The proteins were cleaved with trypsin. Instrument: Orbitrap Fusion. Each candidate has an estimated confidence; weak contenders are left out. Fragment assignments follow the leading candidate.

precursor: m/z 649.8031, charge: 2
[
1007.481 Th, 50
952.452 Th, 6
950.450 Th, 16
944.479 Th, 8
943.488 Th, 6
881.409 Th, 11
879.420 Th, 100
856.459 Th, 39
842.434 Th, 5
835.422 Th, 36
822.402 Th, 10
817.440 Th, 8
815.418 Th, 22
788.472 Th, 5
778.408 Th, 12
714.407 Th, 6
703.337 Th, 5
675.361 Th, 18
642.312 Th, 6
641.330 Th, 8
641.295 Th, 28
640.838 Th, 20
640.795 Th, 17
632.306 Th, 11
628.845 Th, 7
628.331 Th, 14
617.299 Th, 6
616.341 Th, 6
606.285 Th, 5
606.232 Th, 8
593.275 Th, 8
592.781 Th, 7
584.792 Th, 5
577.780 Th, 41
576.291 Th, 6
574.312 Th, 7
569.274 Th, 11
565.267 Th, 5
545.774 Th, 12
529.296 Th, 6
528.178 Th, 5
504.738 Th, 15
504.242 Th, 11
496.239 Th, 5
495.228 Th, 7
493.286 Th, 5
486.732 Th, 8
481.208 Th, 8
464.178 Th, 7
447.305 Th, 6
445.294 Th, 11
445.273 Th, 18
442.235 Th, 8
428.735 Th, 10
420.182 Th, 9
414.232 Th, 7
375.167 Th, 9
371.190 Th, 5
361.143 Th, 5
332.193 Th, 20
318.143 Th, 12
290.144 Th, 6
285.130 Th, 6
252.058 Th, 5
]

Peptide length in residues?
Peptide length = 13 residues.

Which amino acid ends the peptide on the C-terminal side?
That is lysine (K).

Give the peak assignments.
| m/z | ion |
|---|---|
| 879.42 | y8 |
| 1007.48 | y10 |
| 577.78 | y11++ |
| 641.30 | precursor-NH3++ |
| 815.42 | y8-CH4SO |
| 332.19 | y3 |
| 445.27 | y4 |
| 675.36 | y6 |
| 640.80 | precursor-H2O++ |
| 950.45 | y9 |
| 545.77 | y11-CH4SO++ |
| 504.24 | y10++ |
| 569.27 | y11-NH3++ |
| 822.40 | y7 |
| 420.18 | b5 |
| 606.23 | b7-H2O |
| 495.23 | y10-H2O++ |
| 574.31 | y5 |
| 606.29 | y12++ |

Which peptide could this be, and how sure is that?
SGFGAGM[+15.9949]TELGQK
Confidence in the match: 0.99

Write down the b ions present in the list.
b5.

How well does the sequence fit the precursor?
By calculation the m/z is 649.8059, which means an error of -4.3 ppm.

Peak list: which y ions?
y3, y4, y5, y6, y7, y8, y9, y10, y11 and y12.